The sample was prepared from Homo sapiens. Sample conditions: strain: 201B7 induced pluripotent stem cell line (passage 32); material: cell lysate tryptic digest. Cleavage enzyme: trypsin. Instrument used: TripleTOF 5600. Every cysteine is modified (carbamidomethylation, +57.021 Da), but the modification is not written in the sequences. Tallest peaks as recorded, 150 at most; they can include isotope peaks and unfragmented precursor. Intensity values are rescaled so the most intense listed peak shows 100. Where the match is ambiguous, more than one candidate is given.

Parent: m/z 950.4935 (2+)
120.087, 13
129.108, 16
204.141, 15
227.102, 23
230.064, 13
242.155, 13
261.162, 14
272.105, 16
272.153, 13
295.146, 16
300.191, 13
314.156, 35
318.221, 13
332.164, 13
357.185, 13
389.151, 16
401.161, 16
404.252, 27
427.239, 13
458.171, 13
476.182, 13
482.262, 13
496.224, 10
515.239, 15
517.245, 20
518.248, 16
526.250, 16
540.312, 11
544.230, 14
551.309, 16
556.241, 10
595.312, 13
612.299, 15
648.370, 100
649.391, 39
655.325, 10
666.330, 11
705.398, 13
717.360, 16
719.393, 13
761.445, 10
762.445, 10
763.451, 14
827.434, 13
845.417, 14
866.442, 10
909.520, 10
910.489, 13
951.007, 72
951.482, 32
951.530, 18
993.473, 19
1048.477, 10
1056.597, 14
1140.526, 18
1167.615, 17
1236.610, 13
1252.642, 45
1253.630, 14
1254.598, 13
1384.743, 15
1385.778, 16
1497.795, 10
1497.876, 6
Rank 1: KCDISLQFFLPFSLGK
Match probability: 0.90
Bonds covered: 7 of 15
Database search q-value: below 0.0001
From protein: X-ray repair cross-complementing protein 5 (XRCC5, P13010)
Order not shown by the fragments: K1-I4, S5-L6, S13-K16
Fragment annotation: 648.370 is y6, 1252.642 is b10, 404.252 is y4, 517.245 is b4, 551.309 is y5, 272.105 is b2-NH3, 389.151 is CDI internal, 717.360 is b6, 845.417 is b7, 300.191 is y3-NH3, 476.182 is CDIS internal, 761.445 is y7